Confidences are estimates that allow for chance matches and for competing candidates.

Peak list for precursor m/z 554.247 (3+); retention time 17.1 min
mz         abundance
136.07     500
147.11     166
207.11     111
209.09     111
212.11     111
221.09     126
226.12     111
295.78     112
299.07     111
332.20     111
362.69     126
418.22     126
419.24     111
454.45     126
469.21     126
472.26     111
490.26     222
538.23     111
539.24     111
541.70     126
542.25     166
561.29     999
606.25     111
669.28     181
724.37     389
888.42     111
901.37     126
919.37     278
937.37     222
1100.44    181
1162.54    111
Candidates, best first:
  MTEHTSSYYAASANK (90%)
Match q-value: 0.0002
Organism: Escherichia coli
Measured neutral mass: 1659.719 Da
Explained peaks: [(136.07, "Imm-Y"), (147.11, "y1"), (332.20, "y3"), (362.69, "y7(2+)"), (469.21, "int. YYAA"), (472.26, "y5-H2O"), (490.26, "y5"), (561.29, "y6"), (669.28, "b6-H2O"), (724.37, "y7"), (919.37, "b8-H2O"), (937.37, "b8"), (1100.44, "b9"), (1162.54, "y11")]

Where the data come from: The protease used was trypsin. The spectra were recorded on TripleTOF 5600.